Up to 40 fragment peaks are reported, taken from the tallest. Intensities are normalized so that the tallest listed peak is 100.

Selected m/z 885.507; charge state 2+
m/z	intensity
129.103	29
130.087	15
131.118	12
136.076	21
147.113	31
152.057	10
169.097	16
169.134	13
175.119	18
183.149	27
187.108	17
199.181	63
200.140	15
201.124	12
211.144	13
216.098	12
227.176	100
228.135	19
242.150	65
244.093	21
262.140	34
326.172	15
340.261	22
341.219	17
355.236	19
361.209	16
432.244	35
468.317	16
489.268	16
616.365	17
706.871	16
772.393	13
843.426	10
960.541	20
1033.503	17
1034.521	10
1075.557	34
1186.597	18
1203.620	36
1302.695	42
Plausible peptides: {"LLLQVQDASK[+58.0055]AIAVDK": "fair, 70%"}
Measured neutral mass: 1768.999 Da
What each peak is:
y1-H2O+	129.10
y1-NH3+	130.09
y1+	147.11
a2+	199.18
QV-CO internal	200.14
QD-CO internal	216.10
b2+	227.18
QV internal	228.14
LQ internal	242.15
QD internal	244.09
y2+	262.14
b3+	340.26
LQV internal	341.22
LLQ internal	355.24
y3+	361.21
y4+	432.24
b4+	468.32
y6+	616.37
y13-H2O++	706.87
y9+	960.54
y10+	1075.56
y11-NH3+	1186.60
y11+	1203.62
y12+	1302.70

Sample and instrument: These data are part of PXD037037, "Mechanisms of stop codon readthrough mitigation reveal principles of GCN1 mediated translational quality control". Species listed for the study: Caenorhabditis elegans and Homo sapiens. Digested with trypsin. Acquisition: HCD on Q Exactive HF.